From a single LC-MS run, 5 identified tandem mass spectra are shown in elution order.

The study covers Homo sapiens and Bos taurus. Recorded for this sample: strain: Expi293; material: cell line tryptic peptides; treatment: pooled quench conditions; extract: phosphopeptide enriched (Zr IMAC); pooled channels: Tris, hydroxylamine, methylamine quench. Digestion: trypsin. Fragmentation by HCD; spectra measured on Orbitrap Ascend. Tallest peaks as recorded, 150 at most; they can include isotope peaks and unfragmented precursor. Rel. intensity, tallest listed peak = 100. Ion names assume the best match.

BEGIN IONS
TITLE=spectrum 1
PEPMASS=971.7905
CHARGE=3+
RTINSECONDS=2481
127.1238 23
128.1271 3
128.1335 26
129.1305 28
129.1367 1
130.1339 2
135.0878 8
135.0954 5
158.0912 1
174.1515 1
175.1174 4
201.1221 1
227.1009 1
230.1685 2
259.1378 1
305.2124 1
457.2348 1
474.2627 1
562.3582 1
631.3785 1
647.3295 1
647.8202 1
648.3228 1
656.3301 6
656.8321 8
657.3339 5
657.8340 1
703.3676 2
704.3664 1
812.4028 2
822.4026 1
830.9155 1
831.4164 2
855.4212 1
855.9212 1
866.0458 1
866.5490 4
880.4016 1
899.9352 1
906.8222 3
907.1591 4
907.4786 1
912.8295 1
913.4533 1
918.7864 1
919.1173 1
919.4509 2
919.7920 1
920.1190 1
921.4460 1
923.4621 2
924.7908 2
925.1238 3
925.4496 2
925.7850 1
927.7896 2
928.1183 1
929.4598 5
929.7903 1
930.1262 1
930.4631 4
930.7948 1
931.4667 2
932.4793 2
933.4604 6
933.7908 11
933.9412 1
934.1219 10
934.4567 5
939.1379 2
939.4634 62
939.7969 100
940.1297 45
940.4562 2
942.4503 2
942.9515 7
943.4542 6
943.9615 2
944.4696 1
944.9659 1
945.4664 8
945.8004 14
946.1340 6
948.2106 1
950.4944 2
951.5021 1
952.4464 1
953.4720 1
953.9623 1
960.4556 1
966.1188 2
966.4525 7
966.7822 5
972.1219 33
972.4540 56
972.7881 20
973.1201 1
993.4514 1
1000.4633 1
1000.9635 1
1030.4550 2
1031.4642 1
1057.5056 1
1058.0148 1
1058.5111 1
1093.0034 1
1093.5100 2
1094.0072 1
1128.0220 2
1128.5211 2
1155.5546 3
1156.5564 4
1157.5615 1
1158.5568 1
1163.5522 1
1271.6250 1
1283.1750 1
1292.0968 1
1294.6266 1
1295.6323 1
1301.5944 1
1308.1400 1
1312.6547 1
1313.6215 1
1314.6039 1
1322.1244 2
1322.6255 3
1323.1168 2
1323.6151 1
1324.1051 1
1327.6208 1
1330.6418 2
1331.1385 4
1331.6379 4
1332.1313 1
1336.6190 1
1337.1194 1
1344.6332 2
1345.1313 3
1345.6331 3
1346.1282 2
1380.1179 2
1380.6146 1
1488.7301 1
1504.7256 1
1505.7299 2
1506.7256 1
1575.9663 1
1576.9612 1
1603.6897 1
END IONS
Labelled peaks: 175.12 (y1 +R) | 474.26 (y4 +PTT) | 703.37 (y7 +AAS) | 929.46 (y9 +PE) | 1155.55 (y11 +PE) | 656.33 (y12^2 +R) | 855.42 (y16^2) | 942.45 (y18^2 +SS) | 1093.00 (y20^2 +WD) | 562.36 (b2 +(tmtpro)-TR) | 1030.46 (b5 +S(ph)WD) | 158.09 (y1-NH3) | 259.14 (y2-NH3) | 457.23 (y4-NH3) | 1294.63 (y12-NH3) | 647.33 (y12-H2O^2) | 647.82 (y12-NH3^2) | 933.94 (y18-NH3^2) | 631.38 (b3-H3PO4) | 932.48 (b5-H3PO4) | 1504.73 (b11-H3PO4) | 830.92 (b12-H3PO4^2) | 966.12 (precursor-NH3^3) | 305.21 (intact tag) | 127.12 (reporter ion) | 128.13 (reporter ion) | 128.13 (reporter ion) | 129.13 (reporter ion) | 129.14 (reporter ion) | 130.13 (reporter ion) | 648.32 (y12-NH3^2 13C) | 656.83 (y12^2 13C) | 657.33 (y12^2 13C2) | 657.83 (y12^2 13C3) | 704.37 (y7 13C) | 831.42 (b12-H3PO4^2 13C) | 855.92 (y16^2 13C) | 930.46 (y9 13C) | 931.47 (y9 13C2) | 966.45 (precursor-NH3^3 13C) | 966.78 (precursor-NH3^3 13C2) | 1031.46 (b5 13C) | 1093.51 (y20^2 13C) | 1094.01 (y20^2 13C2) | 1156.56 (y11 13C) | 1157.56 (y11 13C2) | 1158.56 (y11 13C3) | 1295.63 (y12-NH3 13C)
Possible identities: {"(tmtpro)-TRS(ph)WDSSSPVDRPEPEAASPTTR": "strong, 90%"}

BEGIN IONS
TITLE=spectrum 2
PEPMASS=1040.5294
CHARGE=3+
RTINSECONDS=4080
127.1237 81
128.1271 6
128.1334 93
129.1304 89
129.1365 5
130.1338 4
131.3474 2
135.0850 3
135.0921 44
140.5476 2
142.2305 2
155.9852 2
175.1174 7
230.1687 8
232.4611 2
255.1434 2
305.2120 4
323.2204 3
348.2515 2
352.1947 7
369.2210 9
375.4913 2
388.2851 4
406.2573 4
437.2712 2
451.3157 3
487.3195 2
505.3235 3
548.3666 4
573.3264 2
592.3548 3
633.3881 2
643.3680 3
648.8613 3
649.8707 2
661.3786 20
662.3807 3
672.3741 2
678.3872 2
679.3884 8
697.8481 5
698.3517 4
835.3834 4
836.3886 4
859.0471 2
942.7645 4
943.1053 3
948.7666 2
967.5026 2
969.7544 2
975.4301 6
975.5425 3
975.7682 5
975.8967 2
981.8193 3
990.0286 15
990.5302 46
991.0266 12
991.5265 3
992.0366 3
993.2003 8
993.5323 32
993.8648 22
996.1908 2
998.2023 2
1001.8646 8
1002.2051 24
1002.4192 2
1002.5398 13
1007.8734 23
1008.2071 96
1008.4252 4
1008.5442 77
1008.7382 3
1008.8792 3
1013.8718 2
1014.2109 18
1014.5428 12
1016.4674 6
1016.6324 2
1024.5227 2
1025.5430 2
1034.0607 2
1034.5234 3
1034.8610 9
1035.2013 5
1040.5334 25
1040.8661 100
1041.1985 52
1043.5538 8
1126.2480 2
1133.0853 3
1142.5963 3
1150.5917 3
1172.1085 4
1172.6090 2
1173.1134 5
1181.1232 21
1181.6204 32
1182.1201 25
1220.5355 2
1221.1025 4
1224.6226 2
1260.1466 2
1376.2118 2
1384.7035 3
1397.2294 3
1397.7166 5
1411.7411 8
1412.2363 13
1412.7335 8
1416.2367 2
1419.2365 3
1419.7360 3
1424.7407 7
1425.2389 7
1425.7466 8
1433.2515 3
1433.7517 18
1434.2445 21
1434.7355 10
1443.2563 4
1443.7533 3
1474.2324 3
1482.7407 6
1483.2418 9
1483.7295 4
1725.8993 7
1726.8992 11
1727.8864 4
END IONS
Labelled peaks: 175.12 (y1 +R) | 369.22 (y3 +PP) | 1142.60 (y11) | 1725.90 (y18) | 990.03 (y20^2 +PR) | 1221.10 (y24^2) | 406.26 (b1 +(tmtpro)-T) | 505.32 (b2 +V) | 592.35 (b3 +S) | 679.39 (b4 +S) | 697.85 (b10^2) | 255.14 (y2-NH3) | 352.19 (y3-NH3) | 1172.11 (y24-H3PO4^2) | 487.32 (b2-H2O) | 661.38 (b4-H2O) | 1043.55 (b8-H3PO4) | 648.86 (b10-H3PO4^2) | 1007.87 (precursor-H3PO4^3) | 1034.52 (precursor-H2O^3) | 1034.86 (precursor-NH3^3) | 1040.53 (precursor^3) | 305.21 (intact tag) | 127.12 (reporter ion) | 128.13 (reporter ion) | 128.13 (reporter ion) | 129.13 (reporter ion) | 129.14 (reporter ion) | 130.13 (reporter ion) | 662.38 (b4-H2O 13C) | 698.35 (b10^2 13C) | 1035.20 (precursor-NH3^3 13C) | 1172.61 (y24-H3PO4^2 13C) | 1173.11 (y24-H3PO4^2 13C2) | 1726.90 (y18 13C)
Possible identities: {"(tmtpro)-TVSSPPTS(ph)PRPGSAATVSASTSNIIPPR": "strong, 85%"}

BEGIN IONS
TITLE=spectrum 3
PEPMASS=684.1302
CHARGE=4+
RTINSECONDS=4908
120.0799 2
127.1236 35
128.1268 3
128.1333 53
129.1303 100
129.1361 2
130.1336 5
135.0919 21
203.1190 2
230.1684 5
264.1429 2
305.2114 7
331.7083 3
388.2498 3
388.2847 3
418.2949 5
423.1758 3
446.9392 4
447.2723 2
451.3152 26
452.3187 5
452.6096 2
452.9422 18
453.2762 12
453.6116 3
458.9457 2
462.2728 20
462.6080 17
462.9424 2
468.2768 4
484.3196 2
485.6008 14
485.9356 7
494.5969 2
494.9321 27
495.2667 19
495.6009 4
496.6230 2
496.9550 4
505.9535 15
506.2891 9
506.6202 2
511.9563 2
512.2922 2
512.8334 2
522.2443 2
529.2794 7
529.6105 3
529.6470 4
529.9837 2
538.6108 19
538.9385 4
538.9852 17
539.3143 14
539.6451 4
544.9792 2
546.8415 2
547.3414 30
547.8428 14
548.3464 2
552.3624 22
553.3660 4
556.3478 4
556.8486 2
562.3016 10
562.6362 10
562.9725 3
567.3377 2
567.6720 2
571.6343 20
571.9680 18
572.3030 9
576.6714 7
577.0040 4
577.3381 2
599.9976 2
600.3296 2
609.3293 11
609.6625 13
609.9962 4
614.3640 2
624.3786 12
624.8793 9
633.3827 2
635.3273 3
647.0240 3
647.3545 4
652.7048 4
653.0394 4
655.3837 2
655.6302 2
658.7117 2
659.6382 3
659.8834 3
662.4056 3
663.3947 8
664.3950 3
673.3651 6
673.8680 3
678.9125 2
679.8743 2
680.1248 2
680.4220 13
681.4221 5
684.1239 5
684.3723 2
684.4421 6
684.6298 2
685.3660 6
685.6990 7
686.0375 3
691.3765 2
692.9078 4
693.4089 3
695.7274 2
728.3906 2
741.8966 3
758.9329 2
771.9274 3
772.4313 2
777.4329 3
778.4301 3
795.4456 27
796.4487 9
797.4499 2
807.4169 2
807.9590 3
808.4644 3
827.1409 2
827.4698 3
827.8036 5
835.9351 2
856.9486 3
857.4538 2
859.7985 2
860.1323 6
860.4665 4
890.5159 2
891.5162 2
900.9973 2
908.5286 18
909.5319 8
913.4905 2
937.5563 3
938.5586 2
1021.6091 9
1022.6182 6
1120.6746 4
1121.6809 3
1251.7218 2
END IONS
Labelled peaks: 451.32 (y1 +K(tmtpro)) | 552.36 (y2 +T) | 680.42 (y3 +Q) | 795.45 (y4 +D) | 908.53 (y5 +L) | 1021.61 (y6 +I) | 1120.67 (y7 +V) | 1251.72 (y8 +M) | 771.93 (y11^2 +PGH) | 418.29 (b1 +(tmtpro)-I) | 512.83 (b4^2 +SSK(tmtpro)) | 673.37 (b7^2 +S(ph)PG) | 741.90 (b8^2 +H) | 494.93 (b8^3) | 807.42 (b9^2 +M) | 538.61 (b9^3) | 856.95 (b10^2 +V) | 571.63 (b10^3) | 913.49 (b11^2 +I) | 609.33 (b11^3) | 647.02 (b12^3 +L) | 662.41 (y3-H2O) | 663.39 (y3-NH3) | 331.71 (y3-H2O^2) | 777.43 (y4-H2O) | 890.52 (y5-H2O) | 547.34 (b5-H3PO4^2) | 624.38 (b7-H3PO4^2) | 692.91 (b8-H3PO4^2) | 807.96 (b10-H3PO4^2) | 659.64 (precursor-H3PO4^4) | 679.87 (precursor-NH3^4) | 684.12 (precursor^4) | 423.18 (PGHM internal) | 522.24 (PGHMV internal) | 635.33 (PGHMVI internal) | 305.21 (intact tag) | 127.12 (reporter ion) | 128.13 (reporter ion) | 128.13 (reporter ion) | 129.13 (reporter ion) | 129.14 (reporter ion) | 130.13 (reporter ion) | 452.32 (y1 13C) | 495.27 (b8^3 13C) | 495.60 (b8^3 13C2) | 547.84 (b5-H3PO4^2 13C) | 548.35 (b5-H3PO4^2 13C2) | 553.37 (y2 13C) | 571.97 (b10^3 13C) | 572.30 (b10^3 13C2) | 609.66 (b11^3 13C) | 610.00 (b11^3 13C2) | 624.88 (b7-H3PO4^2 13C) | 647.35 (b12^3 13C) | 659.88 (precursor-H3PO4^4 13C) | 664.40 (y3-NH3 13C) | 673.87 (b7^2 13C) | 680.12 (precursor-NH3^4 13C) | 681.42 (y3 13C) | 684.37 (precursor^4 13C) | 693.41 (b8-H3PO4^2 13C) | 772.43 (y11^2 13C) | 796.45 (y4 13C) | 797.45 (y4 13C2) | 808.46 (b10-H3PO4^2 13C) | 857.45 (b10^2 13C) | 891.52 (y5-H2O 13C) | 909.53 (y5 13C) | 1022.62 (y6 13C) | 1121.68 (y7 13C)
Possible identities: {"(tmtpro)-ISSK(tmtpro)S(ph)PGHMVILDQTK(tmtpro)": "strong, 90%", "(tmtpro)-IS(ph)SK(tmtpro)SPGHMVILDQTK(tmtpro)": "very weak, 5%"}
Same sequence; the site is what is uncertain.

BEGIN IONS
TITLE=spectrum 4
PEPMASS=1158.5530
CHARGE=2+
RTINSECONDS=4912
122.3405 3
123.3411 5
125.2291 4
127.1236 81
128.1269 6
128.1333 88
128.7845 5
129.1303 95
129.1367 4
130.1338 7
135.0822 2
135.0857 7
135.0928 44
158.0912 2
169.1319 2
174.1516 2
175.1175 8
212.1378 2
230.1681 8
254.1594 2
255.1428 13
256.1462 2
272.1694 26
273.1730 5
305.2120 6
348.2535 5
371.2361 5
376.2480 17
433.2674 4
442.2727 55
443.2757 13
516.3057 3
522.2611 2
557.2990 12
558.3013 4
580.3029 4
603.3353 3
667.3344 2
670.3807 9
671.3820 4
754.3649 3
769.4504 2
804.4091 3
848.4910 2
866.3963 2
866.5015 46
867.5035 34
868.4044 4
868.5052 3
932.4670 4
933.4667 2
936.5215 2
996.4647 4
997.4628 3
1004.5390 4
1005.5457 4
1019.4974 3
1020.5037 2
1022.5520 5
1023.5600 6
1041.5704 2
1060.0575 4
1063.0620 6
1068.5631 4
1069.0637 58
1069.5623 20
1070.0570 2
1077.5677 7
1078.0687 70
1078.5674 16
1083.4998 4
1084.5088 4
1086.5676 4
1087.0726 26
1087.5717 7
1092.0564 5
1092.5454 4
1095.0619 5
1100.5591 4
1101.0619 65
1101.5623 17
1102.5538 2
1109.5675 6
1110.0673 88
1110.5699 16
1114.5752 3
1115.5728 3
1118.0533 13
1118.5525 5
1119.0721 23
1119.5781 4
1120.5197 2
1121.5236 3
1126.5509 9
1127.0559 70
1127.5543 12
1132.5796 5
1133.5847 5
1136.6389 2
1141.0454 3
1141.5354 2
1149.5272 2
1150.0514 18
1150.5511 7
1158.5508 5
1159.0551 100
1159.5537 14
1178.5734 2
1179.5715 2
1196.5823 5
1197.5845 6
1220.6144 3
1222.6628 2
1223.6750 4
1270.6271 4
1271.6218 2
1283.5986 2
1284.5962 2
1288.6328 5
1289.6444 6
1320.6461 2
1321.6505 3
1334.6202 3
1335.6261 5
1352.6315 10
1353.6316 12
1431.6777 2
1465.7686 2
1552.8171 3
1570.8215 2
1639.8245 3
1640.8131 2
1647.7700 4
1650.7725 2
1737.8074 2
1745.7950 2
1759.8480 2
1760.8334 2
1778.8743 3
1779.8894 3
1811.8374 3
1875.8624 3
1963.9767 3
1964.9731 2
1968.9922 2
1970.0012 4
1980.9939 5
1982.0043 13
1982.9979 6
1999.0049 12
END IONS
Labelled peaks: 175.12 (y1 +R) | 272.17 (y2 +P) | 371.24 (y3 +V) | 442.27 (y4 +A) | 557.30 (y5 +D) | 670.38 (y6 +L) | 769.45 (y7 +V) | 866.50 (y8 +P) | 1120.52 (y10 +SS(ph)) | 1320.65 (y12 +SI) | 376.25 (b1 +(tmtpro)-A) | 433.27 (b2 +G) | 580.30 (b3 +M(ox)) | 667.33 (b4 +S) | 754.36 (b5 +S) | 868.40 (b6 +N) | 996.46 (b7 +Q) | 1083.50 (b8 +S) | 1196.58 (b9 +I) | 1283.60 (b10 +S) | 158.09 (y1-NH3) | 254.16 (y2-H2O) | 255.14 (y2-NH3) | 848.49 (y8-H2O) | 1022.55 (y10-H3PO4) | 1222.66 (y12-H3PO4) | 1431.68 (y13-NH3) | 516.31 (b3-CH4SO) | 603.34 (b4-CH4SO) | 804.41 (b6-CH4SO) | 932.47 (b7-CH4SO) | 1019.50 (b8-CH4SO) | 1132.58 (b9-CH4SO) | 1178.57 (b9-H2O) | 1352.63 (b11-H3PO4) | 348.25 (a1) | 1109.57 (precursor-H3PO4^2) | 1126.55 (precursor-CH4SO^2) | 1150.05 (precursor-NH3^2) | 1158.55 (precursor^2) | 305.21 (intact tag) | 127.12 (reporter ion) | 128.13 (reporter ion) | 128.13 (reporter ion) | 129.13 (reporter ion) | 129.14 (reporter ion) | 130.13 (reporter ion) | 256.15 (y2-NH3 13C) | 273.17 (y2 13C) | 443.28 (y4 13C) | 558.30 (y5 13C) | 671.38 (y6 13C) | 867.50 (y8 13C) | 868.51 (y8 13C2) | 933.47 (b7-CH4SO 13C) | 997.46 (b7 13C) | 1020.50 (b8-CH4SO 13C) | 1023.56 (y10-H3PO4 13C) | 1084.51 (b8 13C) | 1133.58 (b9-CH4SO 13C) | 1150.55 (precursor-NH3^2 13C) | 1179.57 (b9-H2O 13C) | 1197.58 (b9 13C) | 1284.60 (b10 13C) | 1321.65 (y12 13C) | 1353.63 (b11-H3PO4 13C)
Possible identities: {"(tmtpro)-AGM(ox)SSNQSISS(ph)PVLDAVPR": "strong, 95%"}

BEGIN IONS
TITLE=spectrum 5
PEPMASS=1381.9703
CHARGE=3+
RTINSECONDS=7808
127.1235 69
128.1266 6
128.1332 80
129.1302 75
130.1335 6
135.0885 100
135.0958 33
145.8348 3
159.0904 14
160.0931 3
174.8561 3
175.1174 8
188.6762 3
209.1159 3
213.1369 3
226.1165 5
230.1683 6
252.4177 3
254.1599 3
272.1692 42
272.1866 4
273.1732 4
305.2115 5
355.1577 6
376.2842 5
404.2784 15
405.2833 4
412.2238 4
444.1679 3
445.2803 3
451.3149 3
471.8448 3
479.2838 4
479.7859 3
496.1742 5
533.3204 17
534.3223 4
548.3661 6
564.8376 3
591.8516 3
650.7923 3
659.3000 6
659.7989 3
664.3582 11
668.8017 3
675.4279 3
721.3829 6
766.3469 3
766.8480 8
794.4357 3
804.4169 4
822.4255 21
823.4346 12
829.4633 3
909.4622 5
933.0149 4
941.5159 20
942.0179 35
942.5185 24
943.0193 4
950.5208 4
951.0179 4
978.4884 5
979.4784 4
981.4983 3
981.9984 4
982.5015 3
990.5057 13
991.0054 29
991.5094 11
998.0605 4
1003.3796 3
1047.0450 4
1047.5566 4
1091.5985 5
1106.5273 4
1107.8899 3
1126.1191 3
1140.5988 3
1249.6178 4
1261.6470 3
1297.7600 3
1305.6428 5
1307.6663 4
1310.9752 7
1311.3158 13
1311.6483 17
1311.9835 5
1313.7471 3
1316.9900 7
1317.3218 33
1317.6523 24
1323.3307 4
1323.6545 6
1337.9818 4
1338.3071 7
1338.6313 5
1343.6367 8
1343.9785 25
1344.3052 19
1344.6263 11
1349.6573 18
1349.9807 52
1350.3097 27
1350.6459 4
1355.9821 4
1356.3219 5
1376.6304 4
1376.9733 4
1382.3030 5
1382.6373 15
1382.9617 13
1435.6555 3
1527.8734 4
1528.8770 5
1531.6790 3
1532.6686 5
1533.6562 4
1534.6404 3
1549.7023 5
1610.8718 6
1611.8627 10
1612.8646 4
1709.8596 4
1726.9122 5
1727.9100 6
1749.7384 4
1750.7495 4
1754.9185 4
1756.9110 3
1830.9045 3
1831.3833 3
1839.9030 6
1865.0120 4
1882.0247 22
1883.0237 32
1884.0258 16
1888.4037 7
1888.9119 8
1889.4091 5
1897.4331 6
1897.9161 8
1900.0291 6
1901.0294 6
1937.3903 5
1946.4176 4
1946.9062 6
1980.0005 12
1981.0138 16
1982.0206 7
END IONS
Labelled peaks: 175.12 (y1 +R) | 272.17 (y2 +P) | 1754.92 (y12) | 1980.00 (y14 +PQ) | 990.51 (y14^2) | 1047.05 (y15^2 +I) | 404.28 (b1 +(tmtpro)-V) | 533.32 (b2 +E) | 664.36 (b3 +M) | 721.38 (b4 +G) | 822.43 (b5 +T) | 909.46 (b6 +S) | 1532.67 (b11) | 254.16 (y2-H2O) | 412.22 (y4-H3PO4) | 1313.75 (y9-H3PO4) | 1527.87 (y11-H3PO4) | 1882.02 (y14-H3PO4) | 941.52 (y14-H3PO4^2) | 981.50 (y14-H2O^2) | 998.06 (y15-H3PO4^2) | 804.42 (b5-H2O) | 978.49 (b7-H3PO4) | 1106.53 (b8-H3PO4) | 1549.70 (b12-H3PO4) | 376.28 (a1) | 794.44 (a5) | 355.16 (PQE internal) | 444.17 (NDVD internal) | 159.09 (imm(W)) | 305.21 (intact tag) | 127.12 (reporter ion) | 128.13 (reporter ion) | 128.13 (reporter ion) | 129.13 (reporter ion) | 130.13 (reporter ion) | 160.09 (imm(W) 13C) | 273.17 (y2 13C) | 405.28 (b1 13C) | 534.32 (b2 13C) | 823.43 (b5 13C) | 942.02 (y14-H3PO4^2 13C) | 942.52 (y14-H3PO4^2 13C2) | 943.02 (y14-H3PO4^2 13C3) | 982.00 (y14-H2O^2 13C) | 982.50 (y14-H2O^2 13C2) | 991.01 (y14^2 13C) | 991.51 (y14^2 13C2) | 1528.88 (y11-H3PO4 13C) | 1883.02 (y14-H3PO4 13C) | 1884.03 (y14-H3PO4 13C2) | 1981.01 (y14 13C) | 1982.02 (y14 13C2)
Possible identities: {"(tmtpro)-VEMGTSS(ph)QNDVDMSWIPQETLNQINK(tmtpro)AS(ph)PR": "strong, 85%", "(tmtpro)-VEMGTS(ph)SQNDVDMSWIPQETLNQINK(tmtpro)AS(ph)PR": "very weak, 5%", "(tmtpro)-VEMGTSSQNDVDMS(ph)WIPQETLNQINK(tmtpro)AS(ph)PR": "very weak, 5%"}
Same sequence; the site is what is uncertain.